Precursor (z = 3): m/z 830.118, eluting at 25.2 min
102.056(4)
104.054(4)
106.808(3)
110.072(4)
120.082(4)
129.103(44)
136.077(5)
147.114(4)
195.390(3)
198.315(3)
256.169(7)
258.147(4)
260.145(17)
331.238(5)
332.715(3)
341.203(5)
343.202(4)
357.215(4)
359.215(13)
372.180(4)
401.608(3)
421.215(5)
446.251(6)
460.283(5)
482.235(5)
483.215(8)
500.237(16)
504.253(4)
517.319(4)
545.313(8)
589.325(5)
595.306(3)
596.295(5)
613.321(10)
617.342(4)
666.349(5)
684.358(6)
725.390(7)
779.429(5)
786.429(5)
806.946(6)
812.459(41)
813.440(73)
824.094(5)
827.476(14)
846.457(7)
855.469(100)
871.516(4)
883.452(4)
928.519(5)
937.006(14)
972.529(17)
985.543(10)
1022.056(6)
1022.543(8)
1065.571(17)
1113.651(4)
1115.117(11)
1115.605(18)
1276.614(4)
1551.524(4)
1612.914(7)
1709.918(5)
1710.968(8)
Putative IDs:
  MKVSVAYPPLSSDKGTPLLSQNR | 99%
Modifications: none | Elemental formula: C109H182N30O34S | Share of listed intensity explained: 50% | Cleavages seen: 13 of 22 | From protein: B12-binding domain-containing radical SAM protein (C3Y92_03580, A0A4P6HGX7) | Observed mass: 2487.332 Da | Residues the ladder does not order: M1-K2, P9-D13, P17-L18, S20-R23
Fragment annotation:
855.469 → y16++
260.145 → b2
972.529 → y18++
1065.571 → y20++
500.237 → int. PLSSD
827.476 → y7
937.006 → y17++
359.215 → b3
1115.117 → y21++
985.543 → y9
545.313 → b5
846.457 → y16-H2O++
1022.056 → y19++
806.946 → y15++
446.251 → b4
824.094 → p-H2O+++
779.429 → b7
341.203 → b3-H2O
928.519 → y8
421.215 → int. SVAY
1709.918 → y16
136.077 → imm(Y)
258.147 → int. SVA
517.319 → a5
1113.651 → y10
617.342 → y5
357.215 → int. VSVA
504.253 → y4
104.054 → imm(M)

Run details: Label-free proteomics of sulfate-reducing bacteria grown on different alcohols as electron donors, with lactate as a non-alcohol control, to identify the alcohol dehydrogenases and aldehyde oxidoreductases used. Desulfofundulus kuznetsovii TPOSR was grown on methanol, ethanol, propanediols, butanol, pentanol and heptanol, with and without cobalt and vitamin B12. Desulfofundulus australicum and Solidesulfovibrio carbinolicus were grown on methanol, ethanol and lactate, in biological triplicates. Protein cleavage by trypsin. Instrument and fragmentation method: Orbitrap Exploris 480, HCD.